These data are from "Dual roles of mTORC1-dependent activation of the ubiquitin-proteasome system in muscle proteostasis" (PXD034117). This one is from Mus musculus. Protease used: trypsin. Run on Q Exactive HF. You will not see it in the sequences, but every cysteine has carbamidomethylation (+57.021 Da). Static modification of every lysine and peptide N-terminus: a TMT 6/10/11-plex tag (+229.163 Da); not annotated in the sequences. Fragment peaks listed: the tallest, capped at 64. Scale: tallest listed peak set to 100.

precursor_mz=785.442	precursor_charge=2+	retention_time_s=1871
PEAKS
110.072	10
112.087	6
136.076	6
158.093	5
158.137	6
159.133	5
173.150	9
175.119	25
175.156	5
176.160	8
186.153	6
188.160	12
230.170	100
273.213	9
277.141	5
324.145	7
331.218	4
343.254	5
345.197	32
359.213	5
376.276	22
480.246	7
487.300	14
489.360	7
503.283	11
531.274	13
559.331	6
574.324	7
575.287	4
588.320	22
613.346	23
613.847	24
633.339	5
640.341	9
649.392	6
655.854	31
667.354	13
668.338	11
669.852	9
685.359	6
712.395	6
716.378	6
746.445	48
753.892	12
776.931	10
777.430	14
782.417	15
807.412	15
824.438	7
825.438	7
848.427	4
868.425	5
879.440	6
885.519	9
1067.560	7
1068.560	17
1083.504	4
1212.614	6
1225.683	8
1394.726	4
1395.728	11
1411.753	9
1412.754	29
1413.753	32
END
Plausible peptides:
- DWHRPCLK (prob. 99%)
Modifications: only the fixed ones
Elemental formula: C65[13C]8H114N18[15N]2O16S
Monoisotopic mass: 1568.8651 Da
Backbone bonds with an ion: 7 of 7
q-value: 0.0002
Organism: Mus musculus
Ions assigned: 110.072 -> immonium H, 112.087 -> immonium R-NH3, 230.170 -> intact tag, 345.197 -> b1+, 376.276 -> y1+, 480.246 -> internal WHR, 489.360 -> y2+, 503.283 -> a2+, 531.274 -> b2+, 613.346 -> y7++, 613.847 -> y7++ 13C, 640.341 -> a3+, 649.392 -> y3+, 668.338 -> b3+, 746.445 -> y4+, 776.931 -> parent-NH3++, 777.430 -> parent-NH3++ 13C, 807.412 -> b4-NH3+, 824.438 -> b4+, 825.438 -> b4+ 13C, 885.519 -> y5-NH3+, 1225.683 -> y7+